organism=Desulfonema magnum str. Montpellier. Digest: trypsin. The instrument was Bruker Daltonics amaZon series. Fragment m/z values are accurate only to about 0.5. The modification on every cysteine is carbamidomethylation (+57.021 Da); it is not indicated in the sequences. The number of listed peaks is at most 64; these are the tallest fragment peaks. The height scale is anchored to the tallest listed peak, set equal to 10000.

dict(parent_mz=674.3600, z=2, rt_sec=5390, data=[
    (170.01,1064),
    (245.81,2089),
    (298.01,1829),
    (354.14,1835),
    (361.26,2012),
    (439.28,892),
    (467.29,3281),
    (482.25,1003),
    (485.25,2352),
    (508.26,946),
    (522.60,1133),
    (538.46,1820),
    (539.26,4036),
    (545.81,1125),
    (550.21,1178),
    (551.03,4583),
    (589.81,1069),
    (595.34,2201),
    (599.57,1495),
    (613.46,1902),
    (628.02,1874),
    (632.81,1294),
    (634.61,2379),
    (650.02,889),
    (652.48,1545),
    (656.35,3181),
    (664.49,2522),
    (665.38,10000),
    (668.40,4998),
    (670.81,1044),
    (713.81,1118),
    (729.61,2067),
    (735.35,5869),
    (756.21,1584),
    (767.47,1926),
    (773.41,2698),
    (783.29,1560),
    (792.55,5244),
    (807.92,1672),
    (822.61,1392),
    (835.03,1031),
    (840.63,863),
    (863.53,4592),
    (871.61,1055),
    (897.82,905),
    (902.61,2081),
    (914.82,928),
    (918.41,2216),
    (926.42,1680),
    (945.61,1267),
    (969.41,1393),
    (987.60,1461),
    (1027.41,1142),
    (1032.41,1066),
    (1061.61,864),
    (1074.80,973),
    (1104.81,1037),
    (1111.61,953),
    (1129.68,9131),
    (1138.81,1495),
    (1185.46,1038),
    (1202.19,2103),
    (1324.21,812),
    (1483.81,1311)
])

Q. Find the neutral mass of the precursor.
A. Subtract 1.00728 from the m/z and multiply the result by 2: 1346.705 Da.

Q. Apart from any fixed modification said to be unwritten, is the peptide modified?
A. No modification to report.

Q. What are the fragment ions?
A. 354.14 b3-H2O+, 361.26 y3+, 467.29 b4-H2O+, 485.25 b4+, 508.26 y4+, 538.46 b5-H2O+, 539.26 b5-NH3+, 595.34 b6-H2O+, 613.46 b6+, 664.49 y6+, 665.38 parent-H2O++, 735.35 y7+, 783.29 b8+, 792.55 y8+, 840.63 b9+, 863.53 y9+, 969.41 b10-H2O+, 987.60 b10+, 1104.81 y11+

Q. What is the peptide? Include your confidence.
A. {"ENQIAGAVGFSVR": 0.99}

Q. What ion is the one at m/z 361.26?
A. You are looking at y3+ at m/z 361.26, which corresponds to the last 3 residues (SVR), charge 1+.

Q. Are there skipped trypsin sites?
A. It has none.

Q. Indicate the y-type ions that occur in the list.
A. y3, y4, y6, y7, y8, y9 and y11.